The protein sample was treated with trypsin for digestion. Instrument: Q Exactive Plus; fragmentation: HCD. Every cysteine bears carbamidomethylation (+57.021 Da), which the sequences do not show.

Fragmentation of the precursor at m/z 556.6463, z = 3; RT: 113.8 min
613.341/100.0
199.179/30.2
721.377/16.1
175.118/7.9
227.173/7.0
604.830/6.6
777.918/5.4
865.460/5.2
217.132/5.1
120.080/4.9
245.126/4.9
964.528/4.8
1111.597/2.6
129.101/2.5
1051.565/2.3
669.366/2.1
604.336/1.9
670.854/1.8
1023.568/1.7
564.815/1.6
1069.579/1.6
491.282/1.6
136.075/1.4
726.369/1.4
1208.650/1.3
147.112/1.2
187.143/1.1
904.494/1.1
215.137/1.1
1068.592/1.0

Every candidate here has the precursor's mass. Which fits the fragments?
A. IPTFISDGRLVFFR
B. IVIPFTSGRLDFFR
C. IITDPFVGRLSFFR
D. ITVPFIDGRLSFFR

C: IITDPFVGRLSFFR.

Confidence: near certain
Peak identities: 120.08 F immonium, 175.12 y1, 187.14 IT-CO internal, 199.18 a2, 215.14 IT internal, 217.13 PF-CO internal, 227.17 b2, 245.13 PF internal, 491.28 y8^2, 564.82 y9^2, 604.34 y10-H2O^2, 604.83 y10-NH3^2, 613.34 y10^2, 669.37 y5, 670.85 y11^2, 721.38 y12^2, 777.92 y13^2, 865.46 y7-NH3, 964.53 y8-NH3, 1111.60 y9-NH3, 1208.65 y10-NH3